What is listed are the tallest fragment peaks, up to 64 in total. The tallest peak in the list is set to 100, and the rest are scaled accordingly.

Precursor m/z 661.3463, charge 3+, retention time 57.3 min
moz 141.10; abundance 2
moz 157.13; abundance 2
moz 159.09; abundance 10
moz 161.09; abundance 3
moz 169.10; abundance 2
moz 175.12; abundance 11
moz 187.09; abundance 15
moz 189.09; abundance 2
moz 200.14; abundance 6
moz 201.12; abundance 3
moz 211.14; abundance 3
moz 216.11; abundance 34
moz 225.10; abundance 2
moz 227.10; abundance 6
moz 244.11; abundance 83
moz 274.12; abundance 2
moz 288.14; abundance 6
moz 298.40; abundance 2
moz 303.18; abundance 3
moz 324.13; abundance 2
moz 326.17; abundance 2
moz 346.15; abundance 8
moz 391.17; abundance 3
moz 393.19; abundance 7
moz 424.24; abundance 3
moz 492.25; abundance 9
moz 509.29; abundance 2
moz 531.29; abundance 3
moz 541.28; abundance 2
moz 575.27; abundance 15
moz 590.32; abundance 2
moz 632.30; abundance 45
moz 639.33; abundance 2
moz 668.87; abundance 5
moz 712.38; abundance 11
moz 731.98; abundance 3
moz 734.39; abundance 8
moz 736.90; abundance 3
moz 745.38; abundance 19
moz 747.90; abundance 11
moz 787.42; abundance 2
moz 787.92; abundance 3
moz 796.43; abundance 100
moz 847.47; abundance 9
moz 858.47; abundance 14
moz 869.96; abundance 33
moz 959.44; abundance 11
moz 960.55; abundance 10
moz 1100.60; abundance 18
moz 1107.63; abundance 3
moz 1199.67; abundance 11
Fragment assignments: y1 +R 175.12 | y5 575.27 | y5²⁺ 288.14 | y6 +G 632.30 | y7 +L 745.38 | y8 +L 858.47 | y9 +K(+114.04) 1100.60 | y10 +V 1199.67 | y11²⁺ +H 668.87 | y12²⁺ +S 712.38 | y13²⁺ +A 747.90 | y14³⁺ +P 531.29 | y15²⁺ +F 869.96 | b2 +GW 244.11 | b3 +F 391.17 | b14-H2O²⁺ 787.42 | a2 216.11 | internal PA-CO 141.10 | internal PA 169.10 | internal SH 225.10 | internal PASH 393.19 | internal PASHV 492.25 | internal PASHVK(+114.04) 734.39 | Imm-W 159.09 | b14-H2O²⁺ isotope 787.92
Candidate: GWFPASHVK(+114.04)LLGPSSER, 0.99
Mods: a diglycine remnant of ubiquitin on K9 | Elemental formula: C90H136N26O25 | Theoretical neutral mass: 1981.0170 Da | Matched intensity: 64% | Bond coverage: 12 of 16 | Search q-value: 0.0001 | Precursor neutral mass: 1981.017 Da | Order not fixed by the main ion series: G1-W2, P13-E16

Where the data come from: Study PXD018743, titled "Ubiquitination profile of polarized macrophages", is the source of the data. Organism(s): Mus musculus. Urea lysis, DTT reduction, iodoacetamide alkylation, trypsin digestion, C18 desalting, K-ε-GG antibody enrichment (PTMScan); nanoLC on 30 cm C18 column, Q Exactive Plus data-dependent top 10, positive mode. Proteolysis: trypsin. Frag. method: HCD.